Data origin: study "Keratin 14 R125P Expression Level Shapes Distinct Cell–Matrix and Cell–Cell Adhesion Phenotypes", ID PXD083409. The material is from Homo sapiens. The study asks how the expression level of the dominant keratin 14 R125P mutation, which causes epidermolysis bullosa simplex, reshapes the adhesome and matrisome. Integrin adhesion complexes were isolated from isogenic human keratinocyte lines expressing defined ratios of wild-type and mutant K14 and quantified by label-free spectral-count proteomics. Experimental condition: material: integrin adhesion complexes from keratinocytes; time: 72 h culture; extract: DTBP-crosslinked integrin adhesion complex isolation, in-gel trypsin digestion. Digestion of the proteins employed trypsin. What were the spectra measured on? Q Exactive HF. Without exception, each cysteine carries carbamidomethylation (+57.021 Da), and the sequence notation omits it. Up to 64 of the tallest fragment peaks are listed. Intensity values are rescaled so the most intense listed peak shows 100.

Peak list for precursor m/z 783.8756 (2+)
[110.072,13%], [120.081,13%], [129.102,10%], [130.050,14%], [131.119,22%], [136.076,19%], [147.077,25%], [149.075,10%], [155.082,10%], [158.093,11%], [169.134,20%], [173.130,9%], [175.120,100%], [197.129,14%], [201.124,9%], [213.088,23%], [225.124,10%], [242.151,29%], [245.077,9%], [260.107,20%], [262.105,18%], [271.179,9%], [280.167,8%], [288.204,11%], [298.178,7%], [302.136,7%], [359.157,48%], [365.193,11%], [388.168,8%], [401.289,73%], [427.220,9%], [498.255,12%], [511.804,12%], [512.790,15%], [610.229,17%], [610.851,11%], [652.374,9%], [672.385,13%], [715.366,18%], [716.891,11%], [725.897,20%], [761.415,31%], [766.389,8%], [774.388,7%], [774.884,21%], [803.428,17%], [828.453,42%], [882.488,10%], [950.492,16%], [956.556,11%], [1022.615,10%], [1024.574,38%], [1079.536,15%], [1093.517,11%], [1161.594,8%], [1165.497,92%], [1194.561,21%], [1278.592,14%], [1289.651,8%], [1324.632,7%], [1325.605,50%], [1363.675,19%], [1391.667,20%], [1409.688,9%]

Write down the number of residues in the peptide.
Number of residues: 12.

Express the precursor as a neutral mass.
1565.737 Da, which is the difference m/z − 1.00728 multiplied by 2.

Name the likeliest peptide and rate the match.
IQMDQ[Deamidated]FMQQLQR [0.98]

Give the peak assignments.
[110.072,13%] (unknown), [120.081,13%] (immonium F), [129.102,10%] (unknown), [130.050,14%] (unknown), [131.119,22%] (unknown), [136.076,19%] (unknown), [147.077,25%] (unknown), [149.075,10%] (unknown), [155.082,10%] (unknown), [158.093,11%] (y(1)-NH3), [169.134,20%] (unknown), [173.130,9%] (unknown), [175.120,100%] (y(1)), [197.129,14%] (unknown), [201.124,9%] (unknown), [213.088,23%] (unknown), [225.124,10%] (b(2)-NH3), [242.151,29%] (b(2)), [245.077,9%] (unknown), [260.107,20%] (unknown), [262.105,18%] (unknown), [271.179,9%] (unknown), [280.167,8%] (unknown), [288.204,11%] (unknown), [298.178,7%] (unknown), [302.136,7%] (unknown), [359.157,48%] (unknown), [365.193,11%] (unknown), [388.168,8%] (int MQQ), [401.289,73%] (unknown), [427.220,9%] (unknown), [498.255,12%] (unknown), [511.804,12%] (unknown), [512.790,15%] (unknown), [610.229,17%] (unknown), [610.851,11%] (unknown), [652.374,9%] (unknown), [672.385,13%] (y(5)), [715.366,18%] (unknown), [716.891,11%] (unknown), [725.897,20%] (unknown), [761.415,31%] (unknown), [766.389,8%] (unknown), [774.388,7%] (unknown), [774.884,21%] (unknown), [803.428,17%] (y(6)), [828.453,42%] (unknown), [882.488,10%] (unknown), [950.492,16%] (y(7)), [956.556,11%] (unknown), [1022.615,10%] (unknown), [1024.574,38%] (unknown), [1079.536,15%] (y(8)), [1093.517,11%] (unknown), [1161.594,8%] (unknown), [1165.497,92%] (unknown), [1194.561,21%] (y(9)), [1278.592,14%] (unknown), [1289.651,8%] (unknown), [1324.632,7%] (unknown), [1325.605,50%] (y(10)), [1363.675,19%] (unknown), [1391.667,20%] (unknown), [1409.688,9%] (unknown)

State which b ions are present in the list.
b2.

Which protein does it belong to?
Laminin subunit gamma-2 (LAMC2, Q13753), residues 618 to 629.

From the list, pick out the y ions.
y1, y5, y6, y7, y8, y9 and y10.

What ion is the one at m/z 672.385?
For m/z 672.385, the assignment is y(5): the last 5 residues (QQLQR), charge 1+.